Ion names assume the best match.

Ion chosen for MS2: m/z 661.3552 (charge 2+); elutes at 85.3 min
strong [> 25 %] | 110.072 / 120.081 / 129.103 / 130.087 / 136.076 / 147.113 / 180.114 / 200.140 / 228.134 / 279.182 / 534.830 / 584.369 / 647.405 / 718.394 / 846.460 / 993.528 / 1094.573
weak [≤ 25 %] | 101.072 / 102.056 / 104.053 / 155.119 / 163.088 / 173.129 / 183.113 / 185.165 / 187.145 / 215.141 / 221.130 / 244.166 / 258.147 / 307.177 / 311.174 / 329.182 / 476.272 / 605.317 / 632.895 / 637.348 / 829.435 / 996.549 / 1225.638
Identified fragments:
147.11,y1 +K
476.27,y4 +SLE
605.32,y5 +E
718.39,y6 +L
846.46,y7 +Q
993.53,y8 +F
1094.57,y9 +T
228.13,b2 +NL
329.18,b3 +T
129.10,y1-H2O
130.09,y1-NH3
258.15,y2-H2O
829.44,y7-NH3
311.17,b3-H2O
200.14,a2
187.15,int(LT-CO)
215.14,int(LT)
101.07,imm(Q)
102.06,imm(E)
120.08,imm(F)
Interpretation: NLTFQLESLEK
Chance of being right: 0.99
Modified residues: none
Elemental formula: C59H96N14O20
Calculated monoisotopic mass: 1320.6925 Da
Explained intensity: 58%
Protein's organism: Mus musculus
Measured neutral mass: 1320.696 Da
Order not shown by the fragments: N1-L2, S8-E10

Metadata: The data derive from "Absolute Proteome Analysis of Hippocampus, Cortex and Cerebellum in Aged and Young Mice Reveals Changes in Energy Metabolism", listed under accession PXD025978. The sample was sourced from Mus musculus. Brain regions lysed in SDS; MED FASP digestion with LysC then trypsin without cysteine alkylation; LC-MS/MS on Q Exactive HF; MaxQuant analysis with total protein approach quantification. The sample: strain: C57BL/10J; extract: SDS lysate, MED FASP LysC and trypsin digest. The proteins had been digested by trypsin. Instrument used: Q Exactive HF. Fragmentation used: HCD.